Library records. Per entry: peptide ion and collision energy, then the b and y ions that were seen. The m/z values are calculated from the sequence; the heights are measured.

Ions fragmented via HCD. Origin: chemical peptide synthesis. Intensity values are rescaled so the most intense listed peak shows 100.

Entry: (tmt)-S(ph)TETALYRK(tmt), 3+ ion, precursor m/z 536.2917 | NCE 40
mass=266.692, height=9 y2++
mass=348.224, height=12 y3++
mass=376.276, height=100 y1
mass=397.169, height=24 b1
mass=404.766, height=12 y4++
mass=440.284, height=18 y5++
mass=490.808, height=89 y6++
mass=498.216, height=6 b2
mass=532.377, height=3 y2
mass=555.329, height=21 y7++
mass=605.853, height=44 y8++
mass=616.300, height=12 b8++
mass=627.259, height=14 b3
mass=695.440, height=6 y3
mass=728.307, height=5 b4
mass=799.344, height=7 b5
mass=912.428, height=5 b6

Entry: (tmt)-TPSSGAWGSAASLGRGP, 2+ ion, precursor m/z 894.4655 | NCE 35
mass=116.071, height=3 y1
mass=173.092, height=9 y2
mass=329.193, height=2 y3
mass=331.218, height=100 b1
mass=386.215, height=7 y4
mass=499.299, height=5 y5
mass=515.303, height=6 b3
mass=586.331, height=5 y6
mass=602.335, height=5 b4
mass=657.368, height=5 y7
mass=659.356, height=6 b5
mass=728.405, height=6 y8
mass=729.360, height=12 y16++
mass=730.393, height=15 b6
mass=808.423, height=21 b15++
mass=815.437, height=5 y9
mass=836.934, height=6 b16++
mass=872.458, height=49 y10
mass=916.473, height=7 b7
mass=973.494, height=3 b8
mass=1058.538, height=12 y11
mass=1060.526, height=4 b9
mass=1129.575, height=4 y12
mass=1131.563, height=5 b10
mass=1186.596, height=9 y13
mass=1202.600, height=5 b11
mass=1273.628, height=7 y14
mass=1289.632, height=4 b12
mass=1360.660, height=8 y15
mass=1402.716, height=2 b13
mass=1457.713, height=70 y16
mass=1459.738, height=3 b14

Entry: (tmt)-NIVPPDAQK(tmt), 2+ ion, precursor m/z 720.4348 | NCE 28
mass=344.213, height=15 b1
mass=376.276, height=7 y1
mass=394.229, height=1 y5++
mass=442.756, height=15 y6++
mass=457.297, height=42 b2
mass=504.334, height=3 y2
mass=556.366, height=100 b3
mass=575.371, height=25 y3
mass=653.418, height=2 b4
mass=690.398, height=3 y4
mass=787.451, height=6 y5
mass=865.498, height=9 b6
mass=884.504, height=76 y6
mass=983.572, height=9 y7
mass=1096.656, height=2 y8

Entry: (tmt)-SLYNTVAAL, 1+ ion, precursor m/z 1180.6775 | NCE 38
mass=203.139, height=1 y2
mass=317.202, height=98 b1
mass=430.286, height=94 b2
mass=593.350, height=68 b3
mass=707.393, height=100 b4
mass=808.440, height=77 b5
mass=907.509, height=32 b6
mass=978.546, height=20 b7
mass=1049.583, height=4 b8

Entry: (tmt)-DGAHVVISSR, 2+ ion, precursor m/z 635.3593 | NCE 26
mass=175.119, height=60 y1
mass=262.151, height=7 y2
mass=345.197, height=87 b1
mass=349.183, height=13 y3
mass=355.195, height=32 b5++
mass=402.219, height=10 b2
mass=404.729, height=44 b6++
mass=461.271, height=34 b7++
mass=462.267, height=16 y4
mass=463.264, height=13 y9++
mass=473.256, height=26 b3
mass=504.787, height=18 b8++
mass=561.336, height=28 y5
mass=610.315, height=28 b4
mass=660.404, height=18 y6
mass=709.383, height=35 b5
mass=797.463, height=27 y7
mass=808.451, height=40 b6
mass=868.500, height=9 y8
mass=921.536, height=30 b7
mass=925.521, height=100 y9
mass=1008.568, height=9 b8
mass=1095.600, height=18 b9

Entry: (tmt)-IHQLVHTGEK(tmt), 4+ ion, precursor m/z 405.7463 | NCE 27
mass=240.660, height=41 b2++
mass=304.690, height=44 b3++
mass=319.866, height=16 b6+++
mass=332.197, height=14 y4++
mass=343.254, height=51 b1
mass=353.548, height=16 b7+++
mass=361.232, height=34 b4++
mass=372.556, height=5 b8+++
mass=376.276, height=87 y1
mass=380.891, height=3 y8+++
mass=400.727, height=32 y5++
mass=410.766, height=19 b5++
mass=415.570, height=10 b9+++
mass=426.577, height=6 y9+++
mass=450.261, height=12 y6++
mass=479.295, height=25 b6++
mass=480.313, height=64 b2
mass=505.318, height=42 y2
mass=506.803, height=27 y7++
mass=562.340, height=100 y3
mass=570.832, height=16 y8++
mass=608.372, height=8 b3
mass=663.387, height=20 y4
mass=721.456, height=10 b4
mass=800.446, height=3 y5
mass=820.524, height=23 b5

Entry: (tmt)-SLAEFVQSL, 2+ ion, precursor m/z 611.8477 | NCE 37
mass=132.102, height=14 y1
mass=219.134, height=19 y2
mass=317.202, height=5 b1
mass=347.193, height=2 y3
mass=430.286, height=9 b2
mass=501.323, height=17 b3
mass=630.366, height=100 b4
mass=777.434, height=100 b5
mass=876.503, height=27 b6
mass=1004.561, height=6 b7

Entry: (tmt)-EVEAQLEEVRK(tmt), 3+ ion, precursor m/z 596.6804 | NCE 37
mass=266.692, height=5 y2++
mass=316.226, height=100 y3++
mass=359.213, height=40 b1
mass=376.276, height=48 y1
mass=380.748, height=42 y4++
mass=445.269, height=5 y5++
mass=458.281, height=22 b2
mass=501.811, height=8 y6++
mass=532.377, height=4 y2
mass=565.840, height=6 y7++
mass=587.324, height=67 b3
mass=601.359, height=46 y8++
mass=631.445, height=6 y3
mass=658.361, height=50 b4
mass=665.880, height=28 y9++
mass=706.883, height=15 b10++
mass=715.414, height=58 y10++
mass=760.488, height=5 y4
mass=786.419, height=83 b5
mass=889.530, height=11 y5
mass=899.504, height=22 b6
mass=1002.615, height=10 y6
mass=1028.546, height=25 b7
mass=1130.673, height=7 y7
mass=1157.589, height=23 b8
mass=1201.710, height=7 y8
mass=1256.657, height=4 b9
mass=1330.753, height=5 y9
mass=1429.821, height=2 y10

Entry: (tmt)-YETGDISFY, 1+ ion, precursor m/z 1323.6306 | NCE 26
mass=393.234, height=9 b1
mass=522.276, height=19 b2
mass=623.324, height=13 b3
mass=680.345, height=6 b4
mass=795.372, height=100 b5
mass=908.456, height=55 b6
mass=931.404, height=2 y8
mass=995.488, height=43 b7
mass=1142.557, height=38 b8

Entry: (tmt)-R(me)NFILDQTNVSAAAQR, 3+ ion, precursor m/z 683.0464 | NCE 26
mass=175.119, height=5 y1
mass=303.178, height=3 y2
mass=374.215, height=4 y3
mass=387.745, height=5 b4++
mass=444.287, height=9 b5++
mass=445.252, height=6 y4
mass=459.244, height=2 y9++
mass=501.800, height=100 b6++
mass=516.289, height=8 y5
mass=565.830, height=18 b7++
mass=603.321, height=43 y6
mass=616.353, height=22 b8++
mass=661.398, height=5 b3
mass=673.375, height=41 b9++
mass=702.389, height=13 y7
mass=722.909, height=27 b10++
mass=766.425, height=9 b11++
mass=774.482, height=3 b4
mass=801.944, height=5 b12++
mass=816.432, height=14 y8
mass=837.462, height=4 b13++
mass=872.981, height=5 b14++
mass=917.480, height=10 y9
mass=937.010, height=2 b15++
mass=1045.538, height=20 y10
mass=1130.652, height=2 b7
mass=1160.565, height=4 y11